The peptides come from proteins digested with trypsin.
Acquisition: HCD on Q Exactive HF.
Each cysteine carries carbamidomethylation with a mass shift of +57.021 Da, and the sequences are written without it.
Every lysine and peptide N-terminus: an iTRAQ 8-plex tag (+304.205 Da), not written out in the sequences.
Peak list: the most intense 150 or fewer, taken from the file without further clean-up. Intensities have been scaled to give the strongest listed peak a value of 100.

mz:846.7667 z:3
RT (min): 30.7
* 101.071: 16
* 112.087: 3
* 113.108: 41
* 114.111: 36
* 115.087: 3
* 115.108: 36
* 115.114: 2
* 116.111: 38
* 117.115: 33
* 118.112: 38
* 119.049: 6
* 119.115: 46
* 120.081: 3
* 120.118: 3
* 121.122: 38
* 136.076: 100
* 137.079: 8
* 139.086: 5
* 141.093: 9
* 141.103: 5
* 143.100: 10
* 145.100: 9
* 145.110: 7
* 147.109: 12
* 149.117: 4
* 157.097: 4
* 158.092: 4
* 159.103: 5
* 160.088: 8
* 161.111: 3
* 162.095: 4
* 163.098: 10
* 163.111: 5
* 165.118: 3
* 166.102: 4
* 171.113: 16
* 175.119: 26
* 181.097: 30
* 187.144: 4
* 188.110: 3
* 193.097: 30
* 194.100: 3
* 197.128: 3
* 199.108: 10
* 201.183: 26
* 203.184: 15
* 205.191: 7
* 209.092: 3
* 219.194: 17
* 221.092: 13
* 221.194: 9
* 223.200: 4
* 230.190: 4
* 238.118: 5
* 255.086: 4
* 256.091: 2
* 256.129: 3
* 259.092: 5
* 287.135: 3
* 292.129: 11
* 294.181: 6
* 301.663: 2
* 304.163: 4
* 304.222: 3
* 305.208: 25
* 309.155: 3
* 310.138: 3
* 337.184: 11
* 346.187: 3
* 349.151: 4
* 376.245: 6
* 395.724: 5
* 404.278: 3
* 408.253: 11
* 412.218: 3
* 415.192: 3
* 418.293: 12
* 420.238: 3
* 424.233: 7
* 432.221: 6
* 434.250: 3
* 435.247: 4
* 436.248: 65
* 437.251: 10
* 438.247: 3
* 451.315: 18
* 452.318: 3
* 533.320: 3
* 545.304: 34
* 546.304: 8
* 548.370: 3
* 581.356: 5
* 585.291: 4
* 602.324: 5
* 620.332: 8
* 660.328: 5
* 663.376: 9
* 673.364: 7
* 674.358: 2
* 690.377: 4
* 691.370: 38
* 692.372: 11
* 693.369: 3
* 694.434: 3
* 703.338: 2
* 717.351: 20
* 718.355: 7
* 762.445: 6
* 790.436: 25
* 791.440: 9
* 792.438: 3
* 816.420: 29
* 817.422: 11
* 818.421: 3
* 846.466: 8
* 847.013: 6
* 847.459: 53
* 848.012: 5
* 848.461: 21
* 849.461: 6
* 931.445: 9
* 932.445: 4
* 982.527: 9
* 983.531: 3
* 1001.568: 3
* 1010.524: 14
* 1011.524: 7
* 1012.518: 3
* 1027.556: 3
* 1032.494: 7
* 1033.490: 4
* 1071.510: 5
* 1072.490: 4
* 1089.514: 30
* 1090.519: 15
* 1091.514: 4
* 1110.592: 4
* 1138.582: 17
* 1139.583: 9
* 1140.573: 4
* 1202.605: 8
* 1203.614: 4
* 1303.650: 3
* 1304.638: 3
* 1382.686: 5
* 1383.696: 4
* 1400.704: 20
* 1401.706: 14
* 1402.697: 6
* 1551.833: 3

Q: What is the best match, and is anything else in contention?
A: MPSAVGYQPTLGTDVGDLQER
Estimated probability: 0.99
Other candidates: nothing close

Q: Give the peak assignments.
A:
| m/z | ion |
|---|---|
| 101.071 | immonium Q |
| 112.087 | immonium R-NH3 |
| 113.108 | tag reporter |
| 114.111 | tag reporter |
| 115.108 | tag reporter |
| 115.114 | tag reporter |
| 116.111 | tag reporter |
| 117.115 | tag reporter |
| 118.112 | tag reporter |
| 119.115 | tag reporter |
| 120.118 | tag reporter |
| 121.122 | tag reporter |
| 136.076 | immonium Y |
| 137.079 | immonium Y 13C |
| 157.097 | internal VG |
| 158.092 | y1-NH3 |
| 171.113 | internal AV |
| 175.119 | y1 |
| 181.097 | internal PT-H2O |
| 193.097 | internal GY-CO |
| 194.100 | internal GY-CO 13C |
| 199.108 | internal PT |
| 221.092 | internal GY |
| 238.118 | internal PSA-H2O |
| 256.129 | internal PSA |
| 287.135 | y2-NH3 |
| 292.129 | internal YQ |
| 304.163 | y2 |
| 349.151 | internal GYQ |
| 408.253 | a1 |
| 412.218 | internal PSAVG |
| 415.192 | y3-NH3 |
| 432.221 | y3 |
| 436.248 | b1 |
| 437.251 | b1 13C |
| 545.304 | y4 |
| 546.304 | y4 13C |
| 585.291 | internal PTLGTD |
| 602.324 | b3-H2O |
| 620.332 | b3 |
| 660.328 | y5 |
| 663.376 | a4 |
| 673.364 | b4-H2O |
| 691.370 | b4 |
| 692.372 | b4 13C |
| 693.369 | b4 13C2 |
| 717.351 | y6 |
| 718.355 | y6 13C |
| 762.445 | a5 |
| 790.436 | b5 |
| 791.440 | b5 13C |
| 792.438 | b5 13C2 |
| 816.420 | y7 |
| 817.422 | y7 13C |
| 818.421 | y7 13C2 |
| 931.445 | y8 |
| 932.445 | y8 13C |
| 982.527 | a7 |
| 983.531 | a7 13C |
| 1010.524 | b7 |
| 1011.524 | b7 13C |
| 1032.494 | y9 |
| 1033.490 | y9 13C |
| 1071.510 | y10-H2O |
| 1072.490 | y10-NH3 |
| 1089.514 | y10 |
| 1090.519 | y10 13C |
| 1091.514 | y10 13C2 |
| 1110.592 | a8 |
| 1138.582 | b8 |
| 1139.583 | b8 13C |
| 1202.605 | y11 |
| 1203.614 | y11 13C |
| 1303.650 | y12 |
| 1382.686 | y13-H2O |
| 1383.696 | y13-H2O 13C |
| 1400.704 | y13 |
| 1401.706 | y13 13C |

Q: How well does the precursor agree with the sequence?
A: Expected m/z 846.7652; deviation +1.7 ppm.

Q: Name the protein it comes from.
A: ATP synthase subunit beta (atpD, B0JFM7), residues 281 to 301.